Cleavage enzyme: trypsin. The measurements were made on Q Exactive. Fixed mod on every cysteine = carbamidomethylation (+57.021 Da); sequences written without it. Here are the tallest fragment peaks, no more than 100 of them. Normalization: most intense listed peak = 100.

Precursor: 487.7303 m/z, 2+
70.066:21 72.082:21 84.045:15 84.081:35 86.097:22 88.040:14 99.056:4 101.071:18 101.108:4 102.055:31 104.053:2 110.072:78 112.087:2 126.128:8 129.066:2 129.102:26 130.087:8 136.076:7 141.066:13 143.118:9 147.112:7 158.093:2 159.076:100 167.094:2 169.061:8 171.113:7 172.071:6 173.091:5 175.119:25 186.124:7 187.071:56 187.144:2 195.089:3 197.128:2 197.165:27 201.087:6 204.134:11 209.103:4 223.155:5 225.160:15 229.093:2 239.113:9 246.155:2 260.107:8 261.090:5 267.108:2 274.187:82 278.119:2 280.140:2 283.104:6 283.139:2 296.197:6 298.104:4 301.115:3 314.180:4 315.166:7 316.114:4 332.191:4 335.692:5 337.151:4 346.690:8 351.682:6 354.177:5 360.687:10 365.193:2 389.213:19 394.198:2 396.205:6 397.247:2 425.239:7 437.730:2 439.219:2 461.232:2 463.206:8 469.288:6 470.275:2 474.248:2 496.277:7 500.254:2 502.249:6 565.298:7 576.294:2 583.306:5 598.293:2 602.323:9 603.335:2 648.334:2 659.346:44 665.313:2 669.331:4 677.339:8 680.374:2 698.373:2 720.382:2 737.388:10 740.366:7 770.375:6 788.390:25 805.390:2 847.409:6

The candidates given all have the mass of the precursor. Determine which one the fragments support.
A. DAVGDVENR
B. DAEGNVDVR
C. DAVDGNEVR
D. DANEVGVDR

The answer is B.

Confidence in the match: confident, 99%
Assigned peaks: 159.08: a2; 274.19: y2; 187.07: b2; 659.35: y6; 102.06: imm. E; 175.12: y1; 788.39: y7; 72.08: imm. V; 389.21: y3; 84.05: imm. E-H2O; 88.04: a1; 602.32: y5; 169.06: b2-H2O; 283.10: EGN-H2O internal; 770.38: y7-H2O; 316.11: b3; 298.10: b3-H2O; 301.12: EGN internal; 158.09: y1-NH3; 470.28: y4-H2O; 112.09: imm. R-NH3